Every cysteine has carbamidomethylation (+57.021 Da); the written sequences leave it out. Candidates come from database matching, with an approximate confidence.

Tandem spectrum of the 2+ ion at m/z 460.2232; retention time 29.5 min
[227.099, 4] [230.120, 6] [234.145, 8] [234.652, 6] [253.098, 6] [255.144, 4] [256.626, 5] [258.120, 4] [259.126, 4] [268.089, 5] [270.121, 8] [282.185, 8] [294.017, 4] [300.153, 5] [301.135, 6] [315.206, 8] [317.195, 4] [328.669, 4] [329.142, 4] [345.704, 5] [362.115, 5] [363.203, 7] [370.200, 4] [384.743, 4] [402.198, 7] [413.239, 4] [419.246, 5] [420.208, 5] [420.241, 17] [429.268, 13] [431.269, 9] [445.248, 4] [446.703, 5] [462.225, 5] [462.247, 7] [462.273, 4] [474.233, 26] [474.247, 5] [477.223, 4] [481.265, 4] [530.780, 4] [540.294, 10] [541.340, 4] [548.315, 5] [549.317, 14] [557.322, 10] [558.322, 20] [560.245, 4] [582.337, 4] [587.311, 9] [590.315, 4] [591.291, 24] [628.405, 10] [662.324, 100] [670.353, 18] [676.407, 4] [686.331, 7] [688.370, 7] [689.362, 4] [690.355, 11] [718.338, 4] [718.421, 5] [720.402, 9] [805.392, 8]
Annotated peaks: 462.25 is y(3), 591.29 is y(4), 662.32 is y(5), 258.12 is b(2)
Top hit: AWAETWR
Estimated probability: 0.80
Observed mass: 918.432 Da

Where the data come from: The sample was obtained from Caulobacter vibrioides NA1000. Recorded for this sample: strain: NA1000; material: whole cells. The peptides come from proteins digested with trypsin. Analysis was carried out on timsTOF Pro.